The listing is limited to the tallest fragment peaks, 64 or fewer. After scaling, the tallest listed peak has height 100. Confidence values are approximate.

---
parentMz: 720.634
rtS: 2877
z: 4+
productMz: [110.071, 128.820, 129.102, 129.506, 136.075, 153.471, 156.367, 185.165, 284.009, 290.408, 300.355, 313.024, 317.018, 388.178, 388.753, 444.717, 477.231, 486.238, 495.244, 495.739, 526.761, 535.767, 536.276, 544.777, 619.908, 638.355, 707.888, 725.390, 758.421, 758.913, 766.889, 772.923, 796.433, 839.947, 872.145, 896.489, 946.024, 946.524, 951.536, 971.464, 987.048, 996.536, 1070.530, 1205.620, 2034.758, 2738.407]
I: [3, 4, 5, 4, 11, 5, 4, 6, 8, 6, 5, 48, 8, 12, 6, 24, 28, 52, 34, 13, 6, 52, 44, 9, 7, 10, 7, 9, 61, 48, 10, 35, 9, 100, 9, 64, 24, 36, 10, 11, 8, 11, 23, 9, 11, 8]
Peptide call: EHLSHGNLTVLYGGLLEHLASPEHKK [90%]
Modifications: none
Chemical formula: C129H203N37O38
Protein's organism: Homo sapiens
Observed mass: 2878.507 Da
Peak labels: y15^2+ 839.947 | y16^2+ 896.489 | y14^2+ 758.421 | b9-H2O^2+ 486.238 | b10-H2O^2+ 535.767 | y17^2+ iso1 946.524 | b9^2+ 495.244 | y17^2+ 946.024 | b8^2+ 444.717 | b10-H2O 1070.530 | b7^2+ 388.178 | b9-H2O 971.464 | immonium Y 136.075 | y18^2+ 996.536 | y5 638.355 | b10^2+ 544.777 | y7 796.433 | y6 725.390 | y1-H2O 129.102 | immonium H 110.071

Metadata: Species of origin: Homo sapiens. Digestion was done with trypsin. Fragmentation method: HCD.